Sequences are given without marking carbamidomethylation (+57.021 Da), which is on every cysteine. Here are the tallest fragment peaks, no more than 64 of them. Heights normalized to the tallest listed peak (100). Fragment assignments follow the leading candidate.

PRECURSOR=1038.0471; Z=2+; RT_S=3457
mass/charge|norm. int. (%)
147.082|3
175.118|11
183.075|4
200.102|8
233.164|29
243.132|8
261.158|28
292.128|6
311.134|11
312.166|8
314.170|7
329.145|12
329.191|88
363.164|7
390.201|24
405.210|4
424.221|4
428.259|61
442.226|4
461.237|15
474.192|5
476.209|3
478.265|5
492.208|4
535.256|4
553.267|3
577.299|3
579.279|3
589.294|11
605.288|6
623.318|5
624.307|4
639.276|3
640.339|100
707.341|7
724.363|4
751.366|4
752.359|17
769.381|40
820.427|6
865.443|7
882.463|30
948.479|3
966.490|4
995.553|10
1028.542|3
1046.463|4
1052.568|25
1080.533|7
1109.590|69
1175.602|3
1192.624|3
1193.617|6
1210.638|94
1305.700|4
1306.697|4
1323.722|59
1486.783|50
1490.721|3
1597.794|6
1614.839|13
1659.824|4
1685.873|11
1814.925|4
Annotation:
mz,ion
175.118,y1
329.191,y3
428.259,y4
640.339,y6
769.381,y7
882.463,y8
995.553,y9
1052.568,y10
1109.590,y11
1210.638,y12
1323.722,y13
1486.783,y14
1614.839,y15
1685.873,y16
1814.925,y17
261.158,b2
390.201,b3
461.237,b4
589.294,b5
752.359,b6
865.443,b7
966.490,b8
1080.533,b10
1193.617,b11
1306.697,b12
312.166,y3-NH3
623.318,y6-NH3
751.366,y7-H2O
1192.624,y12-H2O
1305.700,y13-H2O
948.479,b8-H2O
1175.602,b11-H2O
233.164,a2
724.363,a6
200.102,int(AQ)
243.132,int(LE)
292.128,int(QY)
311.134,int(EAQ-H2O)
314.170,int(LEA)
329.145,int(EAQ)
363.164,int(AQY)
405.210,int(QYL)
442.226,int(LEAQ)
492.208,int(EAQY)
Peptide candidates: {"FLEAQYLTGGLIEPDVPGR": "99%"}
Mods: none
Bonds covered: 15 of 18
From protein: Plectin (PLEC, A0A8P0N4L2)
Location: 4543-4561
Protein's organism: Canis lupus

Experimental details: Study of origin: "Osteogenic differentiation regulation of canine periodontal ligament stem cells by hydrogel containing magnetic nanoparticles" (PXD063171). The sample comes from Canis lupus lupus. Sample conditions: material: periodontal ligament stem cells. Protease: trypsin. Mass spectrometer: Q Exactive.